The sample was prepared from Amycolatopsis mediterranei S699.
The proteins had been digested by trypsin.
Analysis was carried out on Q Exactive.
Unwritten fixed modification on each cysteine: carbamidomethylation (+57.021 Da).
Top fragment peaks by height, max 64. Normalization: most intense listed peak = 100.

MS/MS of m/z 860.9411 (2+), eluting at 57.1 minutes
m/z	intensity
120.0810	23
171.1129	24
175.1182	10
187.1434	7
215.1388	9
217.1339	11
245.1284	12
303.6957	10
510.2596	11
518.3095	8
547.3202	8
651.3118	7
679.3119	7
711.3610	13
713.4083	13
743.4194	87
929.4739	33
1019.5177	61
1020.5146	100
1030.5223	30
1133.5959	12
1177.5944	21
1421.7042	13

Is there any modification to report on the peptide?
The answer is no.

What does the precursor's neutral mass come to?
1719.868 Da, the result of (m/z minus 1.00728) times 2.

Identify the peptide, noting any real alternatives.
1. VAEPFFTGEPGAPVFR, 0.99

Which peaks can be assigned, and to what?
743.4194 = y7, 929.4739 = y9, 1030.5223 = y10, 171.1129 = b2, 120.0810 = immonium F, 1177.5944 = y11, 711.3610 = y13^2, 1421.7042 = y13, 245.1284 = internal-PF, 217.1339 = internal-PF-CO, 175.1182 = y1, 518.3095 = y4

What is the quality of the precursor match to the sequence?
The m/z should be 860.9383 in theory, so the error is +3.2 ppm.

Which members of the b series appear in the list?
b2.

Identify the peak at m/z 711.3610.
That's y13^2 at m/z 711.3610, in other words the last 13 residues (PFFTGEPGAPVFR), charge 2+.